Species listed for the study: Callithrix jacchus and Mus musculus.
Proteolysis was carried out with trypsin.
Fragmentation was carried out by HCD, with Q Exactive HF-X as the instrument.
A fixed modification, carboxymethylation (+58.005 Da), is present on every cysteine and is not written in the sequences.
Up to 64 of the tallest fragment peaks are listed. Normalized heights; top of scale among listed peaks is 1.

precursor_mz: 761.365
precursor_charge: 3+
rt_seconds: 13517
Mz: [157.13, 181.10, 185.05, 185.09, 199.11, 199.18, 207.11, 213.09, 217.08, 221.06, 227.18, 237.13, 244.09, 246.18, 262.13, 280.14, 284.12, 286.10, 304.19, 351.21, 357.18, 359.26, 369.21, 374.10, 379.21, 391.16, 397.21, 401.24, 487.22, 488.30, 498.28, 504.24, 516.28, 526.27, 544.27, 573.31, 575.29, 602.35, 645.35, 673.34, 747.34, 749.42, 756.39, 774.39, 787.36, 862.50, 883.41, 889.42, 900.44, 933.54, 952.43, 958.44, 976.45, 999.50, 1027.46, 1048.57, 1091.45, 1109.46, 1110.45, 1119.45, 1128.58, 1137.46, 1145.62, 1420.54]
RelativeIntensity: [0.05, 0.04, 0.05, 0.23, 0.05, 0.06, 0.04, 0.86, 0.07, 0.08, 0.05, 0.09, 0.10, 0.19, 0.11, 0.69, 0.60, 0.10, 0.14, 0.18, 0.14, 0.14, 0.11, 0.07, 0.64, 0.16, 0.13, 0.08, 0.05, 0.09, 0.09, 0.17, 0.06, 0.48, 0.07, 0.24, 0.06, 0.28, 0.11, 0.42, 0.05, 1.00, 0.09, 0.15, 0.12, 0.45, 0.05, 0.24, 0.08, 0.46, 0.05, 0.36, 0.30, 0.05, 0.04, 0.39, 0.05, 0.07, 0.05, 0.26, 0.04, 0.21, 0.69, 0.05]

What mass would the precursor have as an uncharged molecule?
Taking the proton mass 1.00728 off the m/z and then multiplying by 3 gives 2281.073 Da.

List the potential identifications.
  AAHVFFTDSCPDALFNELVK: 99%

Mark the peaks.
185.09 is internal PD-CO, 213.09 is internal PD, 217.08 is internal TD, 237.13 is internal HV, 244.09 is internal NE, 246.18 is y(2), 262.13 is b(3)-H2O, 280.14 is b(3), 284.12 is internal PDA, 357.18 is internal NEL, 359.26 is y(3), 374.10 is internal CPD, 379.21 is b(4), 391.16 is internal FNE, 397.21 is internal PDAL, 488.30 is y(4), 498.28 is a(5), 504.24 is internal LFNE, 526.27 is b(5), 544.27 is internal PDALF, 573.31 is y(10)^2, 602.35 is y(5), 673.34 is b(6), 749.42 is y(6), 774.39 is b(7), 862.50 is y(7), 889.42 is b(8), 933.54 is y(8), 952.43 is y(16)^2, 958.44 is b(9)-H2O, 976.45 is b(9), 1048.57 is y(9), 1119.45 is b(10)-H2O, 1128.58 is y(10)-NH3, 1137.46 is b(10), 1145.62 is y(10)

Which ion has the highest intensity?
The ion y(6) gives the peak at m/z 749.42; it corresponds to the last 6 residues (FNELVK), charge 1+.

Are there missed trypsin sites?
No site was missed.

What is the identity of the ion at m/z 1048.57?
m/z 1048.57 corresponds to y(9), i.e. the last 9 residues (DALFNELVK), charge 1+.

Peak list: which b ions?
b3, b4, b5, b6, b7, b8, b9 and b10.